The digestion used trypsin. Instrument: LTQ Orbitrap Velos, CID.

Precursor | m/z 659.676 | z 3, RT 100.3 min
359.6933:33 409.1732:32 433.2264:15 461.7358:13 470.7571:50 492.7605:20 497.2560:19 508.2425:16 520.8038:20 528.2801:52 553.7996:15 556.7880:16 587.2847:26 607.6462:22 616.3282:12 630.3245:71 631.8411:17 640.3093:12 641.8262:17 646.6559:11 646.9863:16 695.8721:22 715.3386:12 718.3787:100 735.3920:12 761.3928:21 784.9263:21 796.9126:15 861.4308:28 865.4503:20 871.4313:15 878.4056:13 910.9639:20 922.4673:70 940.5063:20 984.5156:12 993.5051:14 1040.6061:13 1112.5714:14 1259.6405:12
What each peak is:
  359.6933 y6 2+
  409.1732 y3
  433.2264 y7 2+
  461.7358 y8 2+
  497.2560 y9 2+
  508.2425 y4
  553.7996 y10 2+
  587.2847 b6
  607.6462 y18 3+
  631.8411 y12 2+
  640.3093 b7-H2O
  695.8721 y14 2+
  715.3386 b8
  718.3787 y6
  761.3928 y15 2+
  796.9126 y16 2+
  861.4308 y17 2+
  865.4503 y7
  871.4313 b10
  910.9639 y18 2+
  922.4673 y8
  984.5156 b11
  993.5051 y9
  1112.5714 b13
  1259.6405 b14
Match: GVVEAMAGGVLAGFPIVDM(ox)K (confidence 0.99)
Chemical formula: C88H145N21O26S2; Matched intensity: 62%